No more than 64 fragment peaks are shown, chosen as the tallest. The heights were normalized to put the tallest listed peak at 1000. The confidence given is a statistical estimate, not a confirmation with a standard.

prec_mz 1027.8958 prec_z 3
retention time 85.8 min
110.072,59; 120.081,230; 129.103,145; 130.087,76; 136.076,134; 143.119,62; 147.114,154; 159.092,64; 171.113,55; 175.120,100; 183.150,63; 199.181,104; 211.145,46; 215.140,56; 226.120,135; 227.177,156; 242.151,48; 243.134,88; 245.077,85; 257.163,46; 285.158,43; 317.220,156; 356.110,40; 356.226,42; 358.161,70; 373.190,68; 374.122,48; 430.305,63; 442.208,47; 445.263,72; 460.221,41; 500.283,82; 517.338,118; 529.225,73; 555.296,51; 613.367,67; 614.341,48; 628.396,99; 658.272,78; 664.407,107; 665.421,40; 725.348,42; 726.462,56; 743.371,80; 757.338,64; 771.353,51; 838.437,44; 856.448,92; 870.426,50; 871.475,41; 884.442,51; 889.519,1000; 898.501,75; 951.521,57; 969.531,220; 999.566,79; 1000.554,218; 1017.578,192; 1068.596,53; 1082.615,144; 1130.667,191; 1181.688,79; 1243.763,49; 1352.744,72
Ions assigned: 120.081 Imm-F, 129.103 y1-H2O+, 130.087 y1-NH3+, 143.119 int(GL-CO), 147.114 y1+, 171.113 int(GL), 199.181 a2+, 215.140 int(LE-CO), 226.120 int(QP), 227.177 b2+, 242.151 int(LQ), 243.134 int(LE), 245.077 int(ED), 285.158 int(GGGI), 317.220 y3+, 356.110 int(EDE-H2O), 358.161 int(IED), 373.190 int(PQF), 374.122 int(EDE), 430.305 y4+, 445.263 y8++, 460.221 int(PQFS), 500.283 y9-H2O++, 517.338 y5+, 664.407 y6+, 889.519 y8+, 898.501 b9+, 951.521 b10-H2O+, 969.531 b10+, 999.566 y9-H2O+, 1000.554 y19++, 1017.578 y9+, 1082.615 b11+, 1130.667 y10+, 1181.688 b12+, 1352.744 b15+
Peptide: ILLESGLGDAIVGGGIEDELLQPQFSIGLK
Estimated confidence: firm
Could also be: -
Calculated monoisotopic mass: 3080.6645 Da
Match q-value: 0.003
Neutral mass: 3080.666 Da

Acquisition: For digestion, trypsin was used. Fragmentation technique: HCD.